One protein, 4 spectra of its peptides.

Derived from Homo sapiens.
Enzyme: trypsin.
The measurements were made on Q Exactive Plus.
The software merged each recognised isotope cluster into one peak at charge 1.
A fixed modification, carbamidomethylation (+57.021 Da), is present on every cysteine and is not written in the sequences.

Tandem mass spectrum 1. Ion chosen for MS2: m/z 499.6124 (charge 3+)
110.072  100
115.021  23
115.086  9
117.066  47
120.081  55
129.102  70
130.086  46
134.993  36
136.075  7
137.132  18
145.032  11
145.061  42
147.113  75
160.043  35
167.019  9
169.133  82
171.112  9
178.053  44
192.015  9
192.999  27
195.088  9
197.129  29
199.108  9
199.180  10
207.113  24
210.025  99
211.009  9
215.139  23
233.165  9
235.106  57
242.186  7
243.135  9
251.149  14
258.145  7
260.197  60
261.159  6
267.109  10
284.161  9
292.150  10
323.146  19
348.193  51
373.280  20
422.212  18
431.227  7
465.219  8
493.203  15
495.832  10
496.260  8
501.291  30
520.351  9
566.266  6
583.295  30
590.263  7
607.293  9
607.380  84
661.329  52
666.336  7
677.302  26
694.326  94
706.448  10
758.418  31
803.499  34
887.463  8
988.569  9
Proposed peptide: SGNLHGQPVSFLLK
Assignment confidence: 0.99
Annotation:
m/z 110.072: Imm-H
m/z 694.326: b7
m/z 607.380: y5
m/z 169.133: internal PV-CO
m/z 147.113: y1
m/z 129.102: y1-H2O
m/z 260.197: y2
m/z 235.106: internal SF
m/z 120.081: Imm-F
m/z 348.193: internal SFL
m/z 117.066: a2
m/z 130.086: y1-NH3
m/z 145.061: b2
m/z 803.499: y7
m/z 197.129: internal PV
m/z 677.302: b7-NH3
m/z 207.113: internal SF-CO
m/z 373.280: y3
m/z 323.146: internal HGQ
m/z 422.212: internal GNLH
m/z 251.149: internal LH
m/z 706.448: y6
m/z 520.351: y4
m/z 195.088: internal HG
m/z 284.161: internal PVS
m/z 233.165: internal FL-CO
m/z 431.227: internal PVSF
m/z 242.186: y2-H2O
m/z 566.266: b6
m/z 261.159: internal FL

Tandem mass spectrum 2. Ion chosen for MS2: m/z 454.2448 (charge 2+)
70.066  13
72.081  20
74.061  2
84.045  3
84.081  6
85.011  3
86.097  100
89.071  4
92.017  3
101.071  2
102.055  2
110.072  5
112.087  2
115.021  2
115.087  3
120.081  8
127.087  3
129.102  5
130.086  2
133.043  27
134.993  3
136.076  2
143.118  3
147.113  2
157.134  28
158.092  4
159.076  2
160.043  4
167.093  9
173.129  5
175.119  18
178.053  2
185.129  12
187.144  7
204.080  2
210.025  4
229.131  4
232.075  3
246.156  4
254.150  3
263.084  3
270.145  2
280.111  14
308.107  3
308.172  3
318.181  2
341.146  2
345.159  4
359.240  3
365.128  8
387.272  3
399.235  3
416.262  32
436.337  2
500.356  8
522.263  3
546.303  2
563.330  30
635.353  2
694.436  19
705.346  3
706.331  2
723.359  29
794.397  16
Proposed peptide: LACFGLAR
Assignment confidence: 0.99
Annotation:
m/z 86.097: Imm-L/I
m/z 416.262: y4
m/z 563.330: y5
m/z 723.359: y6
m/z 157.134: a2
m/z 133.043: Imm-C(cam)
m/z 175.119: y1
m/z 794.397: y7
m/z 280.111: internal CF-CO
m/z 185.129: b2
m/z 365.128: internal CFG
m/z 120.081: Imm-F
m/z 229.131: y2-NH3
m/z 246.156: y2
m/z 158.092: y1-NH3
m/z 345.159: b3
m/z 359.240: y3
m/z 232.075: internal AC
m/z 308.107: internal CF
m/z 399.235: y4-NH3
m/z 318.181: internal FGL
m/z 112.087: Imm-R-NH3
m/z 546.303: y5-NH3
m/z 706.331: y6-NH3
m/z 204.080: internal AC-CO

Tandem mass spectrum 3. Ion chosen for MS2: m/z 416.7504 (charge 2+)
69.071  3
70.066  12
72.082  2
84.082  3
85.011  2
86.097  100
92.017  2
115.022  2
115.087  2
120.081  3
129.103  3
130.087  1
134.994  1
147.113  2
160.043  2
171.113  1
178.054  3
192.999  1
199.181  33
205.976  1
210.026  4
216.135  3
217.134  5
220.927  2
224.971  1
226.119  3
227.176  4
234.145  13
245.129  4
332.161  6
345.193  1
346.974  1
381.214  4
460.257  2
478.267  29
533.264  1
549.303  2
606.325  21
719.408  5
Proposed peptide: IIGAPFSK
Assignment confidence: 0.99
Annotation:
m/z 86.097: Imm-L/I
m/z 199.181: a2
m/z 478.267: y4
m/z 606.325: y6
m/z 234.145: y2
m/z 70.066: Imm-P
m/z 332.161: internal PFS
m/z 217.134: internal PF-CO
m/z 719.408: y7
m/z 245.129: internal PF
m/z 381.214: y3
m/z 227.176: b2
m/z 129.103: y1-H2O
m/z 226.119: internal GAP
m/z 216.135: y2-H2O
m/z 84.082: Imm-K-NH3
m/z 120.081: Imm-F
m/z 147.113: y1
m/z 460.257: y4-H2O
m/z 549.303: y5
m/z 171.113: internal IG
m/z 130.087: y1-NH3

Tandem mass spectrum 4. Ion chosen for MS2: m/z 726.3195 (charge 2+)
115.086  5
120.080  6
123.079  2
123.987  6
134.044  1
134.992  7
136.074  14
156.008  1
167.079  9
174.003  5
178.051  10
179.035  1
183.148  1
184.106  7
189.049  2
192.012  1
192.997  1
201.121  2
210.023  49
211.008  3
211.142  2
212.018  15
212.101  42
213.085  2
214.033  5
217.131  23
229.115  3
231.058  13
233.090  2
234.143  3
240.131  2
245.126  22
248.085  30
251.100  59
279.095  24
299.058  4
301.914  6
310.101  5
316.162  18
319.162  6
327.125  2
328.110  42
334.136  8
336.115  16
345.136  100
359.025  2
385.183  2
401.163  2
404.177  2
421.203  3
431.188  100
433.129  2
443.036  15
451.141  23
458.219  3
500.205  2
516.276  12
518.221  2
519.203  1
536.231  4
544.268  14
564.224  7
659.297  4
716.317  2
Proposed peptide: DYGDLPFADIPND
Assignment confidence: 0.99
Annotation:
m/z 431.188: internal PFAD
m/z 345.136: y3
m/z 251.100: a2
m/z 328.110: y3-NH3
m/z 212.101: internal PN
m/z 248.085: y2
m/z 279.095: b2
m/z 217.131: internal PF-CO
m/z 451.141: b4
m/z 245.126: internal PF
m/z 316.162: internal PFA
m/z 336.115: b3
m/z 136.074: Imm-Y
m/z 544.268: internal PFADI
m/z 231.058: y2-NH3
m/z 334.136: internal FAD
m/z 564.224: b5
m/z 184.106: internal PN-CO
m/z 120.080: Imm-F
m/z 536.231: a5
m/z 229.115: internal DL
m/z 458.219: y4
m/z 201.121: internal DL-CO
m/z 327.125: y3-H2O
m/z 433.129: b4-H2O
m/z 211.142: internal LP
m/z 134.044: y1
m/z 183.148: internal LP-CO

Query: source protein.
Arginase-1 (ARG1, P05089).

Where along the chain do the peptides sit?
IIGAPFSK (10-17), DYGDLPFADIPND (49-61), SGNLHGQPVSFLLK (137-150), LACFGLAR (301-308).

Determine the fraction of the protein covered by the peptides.
The coverage comes to 43 of 322 residues, or 13%.